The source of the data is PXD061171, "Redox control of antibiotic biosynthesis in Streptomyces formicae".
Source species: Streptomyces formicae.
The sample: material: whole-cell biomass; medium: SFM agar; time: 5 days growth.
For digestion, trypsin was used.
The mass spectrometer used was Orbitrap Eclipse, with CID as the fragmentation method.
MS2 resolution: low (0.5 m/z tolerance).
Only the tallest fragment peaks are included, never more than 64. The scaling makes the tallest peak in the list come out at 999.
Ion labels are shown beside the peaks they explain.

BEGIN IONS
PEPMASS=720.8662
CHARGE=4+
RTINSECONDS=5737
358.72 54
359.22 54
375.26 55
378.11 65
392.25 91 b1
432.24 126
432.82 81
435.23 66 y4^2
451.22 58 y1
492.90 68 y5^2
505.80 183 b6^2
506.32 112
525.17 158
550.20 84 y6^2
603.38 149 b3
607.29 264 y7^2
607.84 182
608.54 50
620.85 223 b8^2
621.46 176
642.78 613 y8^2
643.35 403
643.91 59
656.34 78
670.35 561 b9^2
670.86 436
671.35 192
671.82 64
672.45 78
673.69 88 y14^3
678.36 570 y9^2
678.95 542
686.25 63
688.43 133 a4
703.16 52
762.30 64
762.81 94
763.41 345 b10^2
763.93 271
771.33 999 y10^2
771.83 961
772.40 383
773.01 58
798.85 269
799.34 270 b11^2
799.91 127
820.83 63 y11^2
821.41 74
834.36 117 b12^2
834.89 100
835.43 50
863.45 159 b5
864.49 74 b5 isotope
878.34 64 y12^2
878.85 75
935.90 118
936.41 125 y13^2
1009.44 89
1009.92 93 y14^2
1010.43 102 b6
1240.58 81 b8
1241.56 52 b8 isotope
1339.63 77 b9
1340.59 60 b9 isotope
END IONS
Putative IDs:
1. (+304.21)-SPNIFFDDVWAANDDFRDK(+304.21) 99%
Chemical formula: C119[13C]14H192N28[15N]4O39; Theoretical neutral mass: 2879.4376 Da; Share of listed intensity explained: 50%; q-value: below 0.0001; Protein: Aldehyde dehydrogenase (KY5_0560, A0A291Q245); Neutral mass: 2879.436 Da; Order not fixed by the main ion series: P2-N3, I4-F5, F16-D18